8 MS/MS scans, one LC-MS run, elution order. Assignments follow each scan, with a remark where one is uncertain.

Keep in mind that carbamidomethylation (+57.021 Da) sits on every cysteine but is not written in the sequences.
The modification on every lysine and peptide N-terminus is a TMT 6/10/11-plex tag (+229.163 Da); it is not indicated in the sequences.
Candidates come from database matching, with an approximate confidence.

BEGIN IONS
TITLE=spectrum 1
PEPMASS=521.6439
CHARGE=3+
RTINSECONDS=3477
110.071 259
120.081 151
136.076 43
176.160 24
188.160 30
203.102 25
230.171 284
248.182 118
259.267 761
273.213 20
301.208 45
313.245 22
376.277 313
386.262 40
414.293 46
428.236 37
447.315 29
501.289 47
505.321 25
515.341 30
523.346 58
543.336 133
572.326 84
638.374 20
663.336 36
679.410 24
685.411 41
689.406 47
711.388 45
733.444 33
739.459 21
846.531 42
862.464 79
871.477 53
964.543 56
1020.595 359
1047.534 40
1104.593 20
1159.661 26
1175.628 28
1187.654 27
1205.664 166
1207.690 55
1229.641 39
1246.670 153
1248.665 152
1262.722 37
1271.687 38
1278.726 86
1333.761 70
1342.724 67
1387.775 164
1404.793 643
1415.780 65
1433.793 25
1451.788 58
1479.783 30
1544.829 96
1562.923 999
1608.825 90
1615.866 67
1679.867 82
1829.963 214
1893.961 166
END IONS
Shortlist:
- ALEPVIPSEK with a sodium ion in place of a proton (+21.982 Da) (unlocalised), 0.40
What each peak is: 376.277 -> y(1) +K, 711.388 -> y(4) +PSE[Cation:Na], 1020.595 -> y(7) +PVI, 1262.722 -> y(9) +LE, 301.208 -> b(1) +A, 414.293 -> b(2) +L, 543.336 -> b(3) +E, 739.459 -> b(5) +PV, 1187.654 -> b(9), 273.213 -> a(1), 515.341 -> a(3), 1159.661 -> a(9), 1562.923 -> precursor, 230.171 -> intact tag

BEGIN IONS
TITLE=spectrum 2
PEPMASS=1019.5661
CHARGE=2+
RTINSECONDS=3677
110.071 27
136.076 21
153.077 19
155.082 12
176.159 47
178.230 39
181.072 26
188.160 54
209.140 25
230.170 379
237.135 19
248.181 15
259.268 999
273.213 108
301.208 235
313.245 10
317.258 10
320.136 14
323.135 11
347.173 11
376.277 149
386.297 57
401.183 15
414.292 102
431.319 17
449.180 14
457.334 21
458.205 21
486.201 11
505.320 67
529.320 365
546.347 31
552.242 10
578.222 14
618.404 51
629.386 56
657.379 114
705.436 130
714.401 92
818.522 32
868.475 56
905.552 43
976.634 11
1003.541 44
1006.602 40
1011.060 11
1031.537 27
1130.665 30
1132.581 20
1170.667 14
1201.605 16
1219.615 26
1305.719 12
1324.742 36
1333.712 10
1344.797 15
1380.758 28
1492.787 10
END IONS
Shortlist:
- AIDQGPGYTSISLEK with an M+1 precursor, 0.99
Species: Bacillus subtilis
What each peak is: 376.277 -> y(1) +K, 505.320 -> y(2) +E, 618.404 -> y(3) +L, 705.436 -> y(4) +S, 818.522 -> y(5) +I, 905.552 -> y(6) +S, 1006.602 -> y(7) +T, 1380.758 -> y(11), 301.208 -> b(1) +A, 414.292 -> b(2) +I, 529.320 -> b(3) +D, 657.379 -> b(4) +Q, 714.401 -> b(5) +G, 868.475 -> b(7) +PG, 1031.537 -> b(8) +Y, 1132.581 -> b(9) +T, 1219.615 -> b(10) +S, 1305.719 -> y(10)-H2O, 1201.605 -> b(10)-H2O, 273.213 -> a(1), 386.297 -> a(2), 629.386 -> a(4), 1003.541 -> a(8), 155.082 -> internal GP, 136.076 -> immonium Y, 230.170 -> intact tag

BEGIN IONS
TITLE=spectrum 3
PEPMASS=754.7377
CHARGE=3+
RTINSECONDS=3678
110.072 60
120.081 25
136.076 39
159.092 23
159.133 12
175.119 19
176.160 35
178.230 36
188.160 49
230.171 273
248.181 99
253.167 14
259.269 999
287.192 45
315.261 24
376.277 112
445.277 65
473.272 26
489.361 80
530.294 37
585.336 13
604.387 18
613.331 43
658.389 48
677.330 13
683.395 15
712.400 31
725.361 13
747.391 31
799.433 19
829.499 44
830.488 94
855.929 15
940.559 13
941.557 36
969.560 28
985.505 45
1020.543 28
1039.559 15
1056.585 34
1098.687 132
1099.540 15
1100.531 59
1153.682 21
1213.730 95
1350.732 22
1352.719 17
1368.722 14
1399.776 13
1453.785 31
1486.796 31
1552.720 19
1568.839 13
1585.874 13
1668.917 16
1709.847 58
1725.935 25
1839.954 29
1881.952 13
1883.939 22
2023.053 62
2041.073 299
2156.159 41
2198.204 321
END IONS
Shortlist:
- GWGM[Oxidation]VSADNIRPEN[Deamidated]LK, 0.85
- GWGM[Oxidation]VSADN[Deamidated]IRPENLK, 0.15
Positional isomers that this scan does not fully resolve.
Species: Bacillus subtilis
What each peak is (first sequence): 376.277 -> y(1) +K, 489.361 -> y(2) +L, 604.387 -> y(3) +N[Deamidated], 830.488 -> y(5) +PE, 1399.776 -> y(10), 1585.874 -> y(12) +VS, 287.192 -> b(1) +G, 473.272 -> b(2) +W, 530.294 -> b(3) +G, 677.330 -> b(4) +M[Oxidation], 969.560 -> y(6)-NH3, 1568.839 -> y(12)-NH3, 1668.917 -> y(13)-CH4SO, 1725.935 -> y(14)-CH4SO, 613.331 -> b(4)-CH4SO, 712.400 -> b(5)-CH4SO, 799.433 -> b(6)-CH4SO, 1099.540 -> b(9)-CH4SO, 1368.722 -> b(11)-CH4SO, 1709.847 -> b(14)-CH4SO, 445.277 -> a(2), 159.092 -> immonium W, 230.171 -> intact tag

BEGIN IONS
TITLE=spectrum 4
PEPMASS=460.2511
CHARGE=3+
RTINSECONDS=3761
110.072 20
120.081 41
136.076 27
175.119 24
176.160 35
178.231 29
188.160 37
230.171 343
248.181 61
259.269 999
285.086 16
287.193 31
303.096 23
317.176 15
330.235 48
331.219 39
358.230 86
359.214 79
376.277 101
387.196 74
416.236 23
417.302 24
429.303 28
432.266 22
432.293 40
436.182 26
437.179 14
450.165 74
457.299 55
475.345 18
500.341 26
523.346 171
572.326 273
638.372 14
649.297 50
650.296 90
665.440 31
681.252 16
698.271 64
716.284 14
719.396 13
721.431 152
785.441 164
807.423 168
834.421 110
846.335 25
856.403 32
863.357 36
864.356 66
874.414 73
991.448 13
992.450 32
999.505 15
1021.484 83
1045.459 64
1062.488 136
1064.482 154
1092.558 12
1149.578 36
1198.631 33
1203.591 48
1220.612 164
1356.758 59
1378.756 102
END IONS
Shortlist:
- GAVDFDFK, carrying a sodium ion in place of a proton (+21.982 Da) at an undetermined site, 0.90
Species: Bacillus subtilis
What each peak is: 376.277 -> y(1) +K, 523.346 -> y(2) +F, 807.423 -> y(4) +FD[Cation:Na], 1092.558 -> y(7) +AVD, 287.193 -> b(1) +G, 358.230 -> b(2) +A, 457.299 -> b(3) +V, 572.326 -> b(4) +D, 719.396 -> b(5) +F, 856.403 -> b(6) +D[Cation:Na], 330.235 -> a(2), 429.303 -> a(3), 120.081 -> immonium F, 230.171 -> intact tag

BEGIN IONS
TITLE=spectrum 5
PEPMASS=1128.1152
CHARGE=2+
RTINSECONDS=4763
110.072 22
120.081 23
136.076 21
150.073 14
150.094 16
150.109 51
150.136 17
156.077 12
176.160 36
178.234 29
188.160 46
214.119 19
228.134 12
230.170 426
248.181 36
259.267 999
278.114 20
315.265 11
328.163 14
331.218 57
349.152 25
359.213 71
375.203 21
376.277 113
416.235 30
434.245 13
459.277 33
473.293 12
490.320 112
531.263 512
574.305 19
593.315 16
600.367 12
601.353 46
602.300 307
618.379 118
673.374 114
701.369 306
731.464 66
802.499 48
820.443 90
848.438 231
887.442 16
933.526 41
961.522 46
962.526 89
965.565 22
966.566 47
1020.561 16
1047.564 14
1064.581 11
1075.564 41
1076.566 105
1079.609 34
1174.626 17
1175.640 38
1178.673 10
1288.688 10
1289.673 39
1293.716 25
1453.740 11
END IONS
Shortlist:
- EGDAVFINVNYAIQNK with an M+2 precursor, 0.90
- EGDAVFIN[Deamidated]VNYAIQNK with an M+1 precursor, 0.10
Either deamidation, or the instrument picked a heavier isotope.
Species: Bacillus subtilis
What each peak is (first sequence): 376.277 -> y(1) +K, 490.320 -> y(2) +N, 618.379 -> y(3) +Q, 731.464 -> y(4) +I, 802.499 -> y(5) +A, 965.565 -> y(6) +Y, 1079.609 -> y(7) +N, 1178.673 -> y(8) +V, 359.213 -> b(1) +E, 416.235 -> b(2) +G, 531.263 -> b(3) +D, 602.300 -> b(4) +A, 701.369 -> b(5) +V, 848.438 -> b(6) +F, 961.522 -> b(7) +I, 1075.564 -> b(8) +N, 1174.626 -> b(9) +V, 1288.688 -> b(10) +N, 473.293 -> y(2)-NH3, 600.367 -> y(3)-H2O, 601.353 -> y(3)-NH3, 331.218 -> a(1), 574.305 -> a(4), 673.374 -> a(5), 820.443 -> a(6), 933.526 -> a(7), 1047.564 -> a(8), 214.119 -> internal NV, 228.134 -> internal IN, 278.114 -> internal NY, 328.163 -> internal NVN, 349.152 -> internal NYA, 375.203 -> internal FIN, 120.081 -> immonium F, 136.076 -> immonium Y, 230.170 -> intact tag, 962.526 -> b(7) isotope, 966.566 -> y(6) isotope, 1076.566 -> b(8) isotope

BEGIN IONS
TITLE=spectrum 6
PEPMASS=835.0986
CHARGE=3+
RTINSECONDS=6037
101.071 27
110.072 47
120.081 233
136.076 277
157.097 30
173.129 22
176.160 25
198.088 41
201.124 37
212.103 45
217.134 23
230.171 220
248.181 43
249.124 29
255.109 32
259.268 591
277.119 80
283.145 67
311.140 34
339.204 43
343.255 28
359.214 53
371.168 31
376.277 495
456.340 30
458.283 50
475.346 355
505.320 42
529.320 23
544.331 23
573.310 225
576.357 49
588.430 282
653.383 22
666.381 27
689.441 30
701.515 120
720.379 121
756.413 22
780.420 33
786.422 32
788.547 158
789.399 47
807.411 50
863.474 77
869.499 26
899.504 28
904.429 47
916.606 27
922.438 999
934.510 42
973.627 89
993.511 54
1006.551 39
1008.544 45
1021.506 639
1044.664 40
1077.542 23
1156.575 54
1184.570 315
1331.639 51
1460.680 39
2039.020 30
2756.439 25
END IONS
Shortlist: not identified

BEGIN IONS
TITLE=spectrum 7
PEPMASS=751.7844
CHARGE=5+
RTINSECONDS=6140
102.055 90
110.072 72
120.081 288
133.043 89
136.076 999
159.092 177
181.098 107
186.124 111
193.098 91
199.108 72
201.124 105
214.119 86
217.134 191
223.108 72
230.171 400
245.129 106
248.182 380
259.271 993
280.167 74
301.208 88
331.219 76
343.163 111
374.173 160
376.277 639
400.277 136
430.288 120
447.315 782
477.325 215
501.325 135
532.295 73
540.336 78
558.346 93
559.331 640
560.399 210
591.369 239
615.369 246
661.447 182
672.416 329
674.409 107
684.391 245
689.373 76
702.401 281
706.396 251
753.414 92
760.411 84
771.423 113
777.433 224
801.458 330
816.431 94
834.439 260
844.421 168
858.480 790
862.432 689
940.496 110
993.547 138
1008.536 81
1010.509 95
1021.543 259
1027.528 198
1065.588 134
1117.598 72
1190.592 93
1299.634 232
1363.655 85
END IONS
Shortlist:
- AVTGGSCPFEAGYFVAPTVFANVEDEM[Oxidation]TIAK with an M+2 precursor, 0.80
- AVTGGSCPFEAGYFVAPTVFAN[Deamidated]VEDEM[Oxidation]TIAK with an M+1 precursor, 0.05
Either deamidation, or the instrument picked a heavier isotope.
Species: Bacillus subtilis
What each peak is (first sequence): 376.277 -> y(1) +K, 447.315 -> y(2) +A, 560.399 -> y(3) +I, 661.447 -> y(4) +T, 301.208 -> b(1) +A, 400.277 -> b(2) +V, 501.325 -> b(3) +T, 558.346 -> b(4) +G, 615.369 -> b(5) +G, 702.401 -> b(6) +S, 862.432 -> b(7) +C, 1363.655 -> b(12), 430.288 -> y(2)-NH3, 1117.598 -> y(8)-CH4SO, 540.336 -> b(4)-H2O, 684.391 -> b(6)-H2O, 844.421 -> b(7)-H2O, 674.409 -> a(6), 834.439 -> a(7), 343.163 -> internal NVE, 374.173 -> internal PFE, 102.055 -> immonium E, 120.081 -> immonium F, 133.043 -> immonium C(cam), 136.076 -> immonium Y, 230.171 -> intact tag

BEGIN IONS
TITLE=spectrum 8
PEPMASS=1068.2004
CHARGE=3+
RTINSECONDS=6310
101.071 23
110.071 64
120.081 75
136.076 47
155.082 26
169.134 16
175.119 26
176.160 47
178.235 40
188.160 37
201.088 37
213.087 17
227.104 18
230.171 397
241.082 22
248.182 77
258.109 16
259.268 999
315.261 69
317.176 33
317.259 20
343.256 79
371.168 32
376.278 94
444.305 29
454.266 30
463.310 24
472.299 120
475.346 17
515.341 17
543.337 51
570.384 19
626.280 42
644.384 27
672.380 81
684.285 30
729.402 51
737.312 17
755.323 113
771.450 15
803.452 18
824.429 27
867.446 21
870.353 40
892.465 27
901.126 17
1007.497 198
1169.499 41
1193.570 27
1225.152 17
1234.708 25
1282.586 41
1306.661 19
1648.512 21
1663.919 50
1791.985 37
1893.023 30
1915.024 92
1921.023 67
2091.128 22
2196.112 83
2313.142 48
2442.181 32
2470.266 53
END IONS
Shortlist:
- LEAEGYDWIKQELGIEDETVGQEA and a sodium ion in place of a proton (+21.982 Da), position not fixed by the fragments, 0.90
Species: Bacillus subtilis
What each peak is: 241.082 -> y(2) +E[Cation:Na]A, 626.280 -> y(6), 755.323 -> y(7) +E, 870.353 -> y(8) +D, 1169.499 -> y(11) +GIE, 1282.586 -> y(12) +L, 2196.112 -> y(17), 343.256 -> b(1) +L, 472.299 -> b(2) +E, 543.337 -> b(3) +A, 672.380 -> b(4) +E, 729.402 -> b(5) +G, 892.465 -> b(6) +Y, 1007.497 -> b(7) +D, 1193.570 -> b(8) +W, 1306.661 -> b(9) +I, 1663.919 -> b(10) +K, 1791.985 -> b(11) +Q, 1921.023 -> b(12) +E, 2091.128 -> b(14) +LG, 737.312 -> y(7)-H2O, 315.261 -> a(1), 444.305 -> a(2), 515.341 -> a(3), 644.384 -> a(4), 1893.023 -> a(12), 258.109 -> internal AEG, 101.071 -> immonium Q, 136.076 -> immonium Y, 230.171 -> intact tag

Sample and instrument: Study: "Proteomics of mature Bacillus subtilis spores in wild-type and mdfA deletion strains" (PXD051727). Sample species: Bacillus subtilis PY79. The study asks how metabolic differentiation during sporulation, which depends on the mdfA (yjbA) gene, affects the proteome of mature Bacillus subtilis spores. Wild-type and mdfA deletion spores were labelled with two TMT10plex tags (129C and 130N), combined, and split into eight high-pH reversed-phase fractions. Experimental condition: strain: PY79; material: mature spores; extract: high pH reversed-phase peptide fraction; fraction: 4. Proteins were subjected to digestion with trypsin. What were the spectra measured on? Orbitrap Fusion.